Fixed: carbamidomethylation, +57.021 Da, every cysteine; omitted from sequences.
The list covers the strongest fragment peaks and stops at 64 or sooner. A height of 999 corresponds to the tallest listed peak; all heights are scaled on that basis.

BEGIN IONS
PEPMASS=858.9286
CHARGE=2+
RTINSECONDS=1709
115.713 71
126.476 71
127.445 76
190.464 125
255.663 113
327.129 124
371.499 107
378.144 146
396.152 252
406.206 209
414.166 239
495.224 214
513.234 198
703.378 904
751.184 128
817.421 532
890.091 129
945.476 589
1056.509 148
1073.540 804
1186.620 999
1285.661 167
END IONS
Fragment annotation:
406.206 → y_4
703.378 → y_7 +PSL
817.421 → y_8 +N
945.476 → y_9 +Q
1073.540 → y_10 +Q
1186.620 → y_11 +L
1056.509 → y_10-NH3
327.129 → b_3-H2O
414.166 → b_4-H2O
513.234 → b_5-H2O
Ranking:
- ENTSVLQQNPSLSGSR | 90%
Modifications: none; Explained intensity: 75%; Bond coverage: 6 of 15; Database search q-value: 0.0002; Protein: Transcription initiation factor TFIID subunit 8 (TAF8, Q7Z7C8); Protein positions: 268-283

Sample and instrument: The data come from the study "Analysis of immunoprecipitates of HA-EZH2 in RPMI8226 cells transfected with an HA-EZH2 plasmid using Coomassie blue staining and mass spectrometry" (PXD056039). The sample comes from Homo sapiens. Recorded for this sample: strain: RPMI8226; material: myeloma cell line immunoprecipitate; genotype: transfected with HA-EZH2 plasmid; treatment: anti-HA immunoprecipitation (bait HA-EZH2); extract: anti-HA immunoprecipitate, SDS-PAGE gel band, trypsin digest. The digestion used trypsin. Spectra were acquired by HCD fragmentation; the instrument was LTQ Orbitrap.